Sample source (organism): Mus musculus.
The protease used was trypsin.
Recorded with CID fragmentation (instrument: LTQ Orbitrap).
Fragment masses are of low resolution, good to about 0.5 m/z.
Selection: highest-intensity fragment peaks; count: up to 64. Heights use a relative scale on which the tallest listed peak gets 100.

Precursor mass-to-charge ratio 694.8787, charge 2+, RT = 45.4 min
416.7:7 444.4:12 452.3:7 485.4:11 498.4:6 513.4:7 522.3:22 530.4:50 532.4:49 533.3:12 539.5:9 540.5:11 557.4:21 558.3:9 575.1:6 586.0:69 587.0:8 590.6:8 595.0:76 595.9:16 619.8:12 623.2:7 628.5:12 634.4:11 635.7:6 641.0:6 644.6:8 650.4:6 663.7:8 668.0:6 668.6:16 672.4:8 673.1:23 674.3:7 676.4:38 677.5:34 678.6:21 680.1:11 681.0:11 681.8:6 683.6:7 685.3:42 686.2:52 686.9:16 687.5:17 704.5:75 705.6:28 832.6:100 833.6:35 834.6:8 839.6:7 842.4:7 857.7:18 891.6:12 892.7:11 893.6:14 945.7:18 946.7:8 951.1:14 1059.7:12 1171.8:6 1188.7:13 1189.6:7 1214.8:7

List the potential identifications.
TVENIKD(+57.02)PLFR
Match confidence: probable, 90%
Not ruled out: none close

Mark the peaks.
y4 = 532.4 | y5 = 704.5 | y6 = 832.6 | y7 = 945.7 | y8 = 1059.7 | y8 2+ = 530.4 | y9 = 1188.7 | y9 2+ = 595.0 | y10 2+ = 644.6 | b4 = 444.4 | b5 = 557.4 | b7 = 857.7 | b10 = 1214.8 | y9-NH3 = 1171.8 | b7-H2O = 839.6 | precursor-H2O 2+ = 686.2 | y4 M+1 = 533.3 | b5 M+1 = 558.3 | y5 M+1 = 705.6 | y6 M+1 = 833.6 | y7 M+1 = 946.7 | y9 M+1 = 1189.6